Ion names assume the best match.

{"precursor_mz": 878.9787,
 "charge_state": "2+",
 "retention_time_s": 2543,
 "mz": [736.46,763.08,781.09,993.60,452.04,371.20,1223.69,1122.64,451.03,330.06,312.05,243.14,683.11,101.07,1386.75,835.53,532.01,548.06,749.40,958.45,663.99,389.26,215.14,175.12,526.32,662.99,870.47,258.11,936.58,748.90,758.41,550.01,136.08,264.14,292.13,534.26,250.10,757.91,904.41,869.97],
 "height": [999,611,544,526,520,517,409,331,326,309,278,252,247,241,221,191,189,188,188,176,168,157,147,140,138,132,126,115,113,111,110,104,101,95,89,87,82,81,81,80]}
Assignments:
- y1+, 175.12
- y3+, 389.26
- y4+, 526.32
- y6+, 736.46
- y7+, 835.53
- y8+, 936.58
- y9+, 993.60
- y10+, 1122.64
- y11+, 1223.69
- y12+, 1386.75
- y13++, 757.91
- b2+, 243.14
- b3+, 371.20
- b4+, 534.26
- y13-H2O++, 748.90
- y13-NH3++, 749.40
- b8-H2O+, 904.41
- a2+, 215.14
- p-H2O++, 869.97
- internal EQ, 258.11
- internal QY-CO, 264.14
- internal QY, 292.13
- imm(Q), 101.07
- imm(Y), 136.08
- y13++ M+1, 758.41
- p-H2O++ M+1, 870.47
Interpretation: IEQYTEGTVPLHTLR (99%)
Precursor mass error: +15.5 ppm; Matched intensity: 59%; Backbone bonds with an ion: 11 of 14; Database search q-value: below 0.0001; Source protein: Small ribosomal subunit protein uS3 (rpsC, A0AB35G0I9); Residues: 173-187; Protein's organism: Leuconostoc gelidum; Measured neutral mass: 1755.943 Da; Order taken from the database: I1-E2, P10-L11, T13-L14

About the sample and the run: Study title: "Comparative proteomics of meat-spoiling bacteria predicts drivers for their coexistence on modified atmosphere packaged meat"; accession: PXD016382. Experimental condition: material: bacterial cells; medium: meat simulation medium; time: exponential growth phase. The protease used was trypsin. Acquired on Q Exactive HF-X with HCD.